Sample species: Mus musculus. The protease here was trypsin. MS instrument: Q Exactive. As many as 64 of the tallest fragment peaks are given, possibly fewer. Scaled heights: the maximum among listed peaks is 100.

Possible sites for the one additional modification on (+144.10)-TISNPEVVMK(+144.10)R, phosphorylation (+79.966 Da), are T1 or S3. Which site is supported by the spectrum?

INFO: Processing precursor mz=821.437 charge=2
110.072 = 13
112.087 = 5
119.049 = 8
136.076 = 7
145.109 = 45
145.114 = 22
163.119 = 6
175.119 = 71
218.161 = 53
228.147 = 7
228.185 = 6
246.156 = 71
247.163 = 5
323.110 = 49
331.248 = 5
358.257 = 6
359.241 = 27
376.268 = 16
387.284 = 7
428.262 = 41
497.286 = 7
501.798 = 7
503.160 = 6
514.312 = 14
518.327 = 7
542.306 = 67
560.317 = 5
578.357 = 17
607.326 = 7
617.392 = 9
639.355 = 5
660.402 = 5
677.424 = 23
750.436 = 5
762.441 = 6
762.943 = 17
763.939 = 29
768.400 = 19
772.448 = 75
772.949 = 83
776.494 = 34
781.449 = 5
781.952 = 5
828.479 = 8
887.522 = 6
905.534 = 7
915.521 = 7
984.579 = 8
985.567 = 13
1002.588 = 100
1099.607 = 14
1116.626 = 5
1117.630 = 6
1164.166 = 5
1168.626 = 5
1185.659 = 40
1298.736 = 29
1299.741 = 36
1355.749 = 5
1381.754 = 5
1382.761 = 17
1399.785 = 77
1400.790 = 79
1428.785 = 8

When tested against b1 at 246.156 and b2 at 359.241, the placement at S3 holds and the placement at T1 does not. S3 is the site: (+144.10)-TIS(+79.97)NPEVVMK(+144.10)R.

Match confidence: very high
Interpreted peaks:
1002.59 y7
772.95 p-H3PO4 2+ 13C
772.45 p-H3PO4 2+
246.16 b1
175.12 y1
542.31 b4-H3PO4
218.16 a1
145.11 tag ion
428.26 b3-H3PO4
1185.66 y9-H3PO4
1299.74 y10-H3PO4 13C
776.49 y5
1298.74 y10-H3PO4
359.24 b2
677.42 y4
768.40 b6-H3PO4
578.36 y3
1099.61 y8-NH3
985.57 y7-NH3
984.58 y7-H2O
828.48 internal PEVVMK(+144.10)
905.53 y6
501.80 y7 2+
1117.63 y8 13C
887.52 y6-H2O
639.36 b5-H3PO4
112.09 immonium R-NH3
660.40 y4-NH3
331.25 a2
1116.63 y8